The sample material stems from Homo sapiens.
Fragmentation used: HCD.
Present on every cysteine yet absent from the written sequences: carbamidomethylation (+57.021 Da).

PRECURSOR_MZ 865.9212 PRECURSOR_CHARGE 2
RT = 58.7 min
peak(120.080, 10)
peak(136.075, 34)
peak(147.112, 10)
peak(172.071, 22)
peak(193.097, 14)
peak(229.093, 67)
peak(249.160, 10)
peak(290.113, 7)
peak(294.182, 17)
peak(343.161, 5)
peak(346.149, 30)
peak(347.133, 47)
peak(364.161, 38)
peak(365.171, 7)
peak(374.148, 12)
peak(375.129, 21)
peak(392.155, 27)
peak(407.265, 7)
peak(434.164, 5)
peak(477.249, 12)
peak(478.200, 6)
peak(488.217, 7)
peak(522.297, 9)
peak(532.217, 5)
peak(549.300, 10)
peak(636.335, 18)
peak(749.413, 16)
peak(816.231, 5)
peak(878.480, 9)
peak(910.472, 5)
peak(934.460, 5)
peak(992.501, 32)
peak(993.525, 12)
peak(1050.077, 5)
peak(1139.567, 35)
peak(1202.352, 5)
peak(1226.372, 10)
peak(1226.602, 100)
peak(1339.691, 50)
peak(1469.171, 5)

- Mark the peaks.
  147.11 is y1 +K; 294.18 is y2 +F; 407.27 is y3 +L; 522.30 is y4 +D; 636.34 is y5 +N; 749.41 is y6 +L; 992.50 is y8 +NE; 1139.57 is y9 +F; 1226.60 is y10 +S; 1339.69 is y11 +I; 172.07 is b2 +GN; 229.09 is b3 +G; 392.16 is b4 +Y; 374.15 is b4-H2O; 375.13 is b4-NH3; 488.22 is b5-NH3; 364.16 is a4; 343.16 is internal-LND; 120.08 is immonium F; 136.08 is immonium Y

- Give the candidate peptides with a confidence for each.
  GNGYISFNELNDLFK
Probability: 99%

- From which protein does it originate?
  Plastin-2 (LCP1, P13796), residues 25 to 39.

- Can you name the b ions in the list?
  b2, b3 and b4.